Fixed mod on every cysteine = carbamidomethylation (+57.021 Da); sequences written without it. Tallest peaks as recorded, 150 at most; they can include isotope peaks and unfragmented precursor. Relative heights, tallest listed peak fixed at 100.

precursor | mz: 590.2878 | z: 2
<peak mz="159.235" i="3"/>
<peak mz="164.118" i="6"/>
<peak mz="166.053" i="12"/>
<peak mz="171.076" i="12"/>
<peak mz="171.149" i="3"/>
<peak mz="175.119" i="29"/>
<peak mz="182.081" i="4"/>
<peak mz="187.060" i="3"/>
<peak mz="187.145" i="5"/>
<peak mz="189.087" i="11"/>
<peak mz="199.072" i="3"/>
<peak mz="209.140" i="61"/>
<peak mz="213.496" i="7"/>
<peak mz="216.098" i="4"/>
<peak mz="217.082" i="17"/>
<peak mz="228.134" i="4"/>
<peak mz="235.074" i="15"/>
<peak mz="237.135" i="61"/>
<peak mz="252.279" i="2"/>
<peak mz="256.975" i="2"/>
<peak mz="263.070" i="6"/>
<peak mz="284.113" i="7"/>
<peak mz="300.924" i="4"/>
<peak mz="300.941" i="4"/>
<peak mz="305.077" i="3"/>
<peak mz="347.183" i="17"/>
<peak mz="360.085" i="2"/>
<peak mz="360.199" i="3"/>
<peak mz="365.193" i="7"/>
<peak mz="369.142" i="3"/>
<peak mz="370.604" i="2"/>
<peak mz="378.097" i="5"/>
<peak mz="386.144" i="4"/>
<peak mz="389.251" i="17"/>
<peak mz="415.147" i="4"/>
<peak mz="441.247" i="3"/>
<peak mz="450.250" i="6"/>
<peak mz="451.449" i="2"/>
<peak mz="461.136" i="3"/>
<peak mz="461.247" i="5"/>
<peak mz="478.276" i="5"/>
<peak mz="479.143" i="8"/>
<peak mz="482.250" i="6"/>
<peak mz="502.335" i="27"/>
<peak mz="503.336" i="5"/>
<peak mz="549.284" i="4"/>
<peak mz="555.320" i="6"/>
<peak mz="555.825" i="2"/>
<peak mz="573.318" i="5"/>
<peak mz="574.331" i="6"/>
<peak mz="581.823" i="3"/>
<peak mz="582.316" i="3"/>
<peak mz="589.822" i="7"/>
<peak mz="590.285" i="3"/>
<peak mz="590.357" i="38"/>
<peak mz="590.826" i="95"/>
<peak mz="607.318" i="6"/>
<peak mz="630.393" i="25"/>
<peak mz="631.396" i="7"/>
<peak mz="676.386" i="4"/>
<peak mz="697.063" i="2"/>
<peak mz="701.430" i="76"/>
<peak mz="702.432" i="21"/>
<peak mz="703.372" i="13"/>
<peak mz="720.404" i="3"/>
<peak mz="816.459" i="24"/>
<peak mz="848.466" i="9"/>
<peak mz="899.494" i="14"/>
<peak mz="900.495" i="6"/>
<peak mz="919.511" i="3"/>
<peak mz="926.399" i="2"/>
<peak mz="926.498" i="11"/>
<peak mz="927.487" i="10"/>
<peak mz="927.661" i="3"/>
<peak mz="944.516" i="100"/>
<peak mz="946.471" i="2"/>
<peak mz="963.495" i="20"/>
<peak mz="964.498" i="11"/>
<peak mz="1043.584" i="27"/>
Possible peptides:
- TDDM[+15.9949]AQLK[+86.0368]R: 90%
PTMs: oxidation on M4 and hydroxyisobutyrylation on K8
Molecular formula: C47H82N14O19S
Theoretical neutral mass: 1178.5601 Da
Explained intensity: 34%
Neutral mass: 1178.561 Da
Residues the ladder does not order: T1-D2
Explained peaks:
175.119: y1
189.087: a2
199.072: b2-H2O
217.082: b2
378.097: DDM[+15.9949] internal
389.251: y2
415.147: b4-CH4SO
450.250: y7-CH4SO++
461.136: b4-H2O
479.143: b4
482.250: y7++
502.335: y3
503.336: y3 M+1
590.285: precursor++
630.393: y4
631.396: y4 M+1
701.430: y5
702.432: y5 M+1
848.466: y6
899.494: y7-CH4SO
900.495: y7-CH4SO M+1
946.471: y7-NH3
963.495: y7
964.498: y7 M+1

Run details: The peptides come from proteins digested with trypsin. Recorded with HCD fragmentation (instrument: Q Exactive HF).